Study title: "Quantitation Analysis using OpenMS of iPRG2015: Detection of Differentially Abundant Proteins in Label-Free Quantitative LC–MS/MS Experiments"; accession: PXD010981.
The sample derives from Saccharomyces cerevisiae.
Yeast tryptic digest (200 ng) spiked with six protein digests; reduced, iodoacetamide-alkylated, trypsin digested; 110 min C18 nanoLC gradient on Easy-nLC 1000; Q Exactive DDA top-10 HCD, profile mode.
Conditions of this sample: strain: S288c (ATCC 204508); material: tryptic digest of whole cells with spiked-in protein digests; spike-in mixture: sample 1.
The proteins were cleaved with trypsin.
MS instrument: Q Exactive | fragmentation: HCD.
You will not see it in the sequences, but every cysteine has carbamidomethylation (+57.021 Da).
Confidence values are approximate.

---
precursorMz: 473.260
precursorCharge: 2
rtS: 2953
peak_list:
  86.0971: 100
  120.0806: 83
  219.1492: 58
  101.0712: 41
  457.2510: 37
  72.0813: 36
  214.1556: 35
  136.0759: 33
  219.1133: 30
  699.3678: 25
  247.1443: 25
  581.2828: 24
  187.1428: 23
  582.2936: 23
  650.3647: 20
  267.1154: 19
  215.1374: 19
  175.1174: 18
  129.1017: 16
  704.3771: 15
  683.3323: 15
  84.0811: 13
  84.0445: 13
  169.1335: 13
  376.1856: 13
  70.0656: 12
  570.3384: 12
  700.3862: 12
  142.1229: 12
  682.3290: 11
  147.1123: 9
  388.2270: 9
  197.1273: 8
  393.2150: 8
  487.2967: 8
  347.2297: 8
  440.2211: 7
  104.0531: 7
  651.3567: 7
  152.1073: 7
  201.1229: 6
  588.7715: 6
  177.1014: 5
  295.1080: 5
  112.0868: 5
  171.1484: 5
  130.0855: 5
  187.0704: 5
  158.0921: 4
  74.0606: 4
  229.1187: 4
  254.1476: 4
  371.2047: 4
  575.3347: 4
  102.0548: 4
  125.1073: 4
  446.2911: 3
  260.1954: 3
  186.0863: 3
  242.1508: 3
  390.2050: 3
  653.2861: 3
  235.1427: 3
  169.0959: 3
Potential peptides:
#1 FVEIPANR, probability 0.98
Chemical formula: C43H68N12O12
Monoisotopic mass: 944.5080 Da
Share of listed intensity explained: 48%
Bond coverage: 4 of 7
Protein match: Phosducin-like protein 2 (PLP2, Q12017)
Protein positions: 169-176
Neutral mass: 944.505 Da
Order not shown by the fragments: F1-V2, P5-N7
Ion assignments:
* 86.0971 = imm. L/I
* 120.0806 = imm. F
* 219.1492 = a2
* 457.2510 = y4
* 72.0813 = imm. V
* 699.3678 = y6
* 247.1443 = b2
* 175.1174 = y1
* 84.0445 = imm. E-H2O
* 376.1856 = b3
* 70.0656 = imm. P
* 570.3384 = y5
* 440.2211 = y4-NH3
* 201.1229 = int VE-CO
* 112.0868 = imm. R-NH3
* 158.0921 = y1-NH3
* 229.1187 = int VE
* 102.0548 = imm. E
* 186.0863 = int AN
* 169.0959 = int PA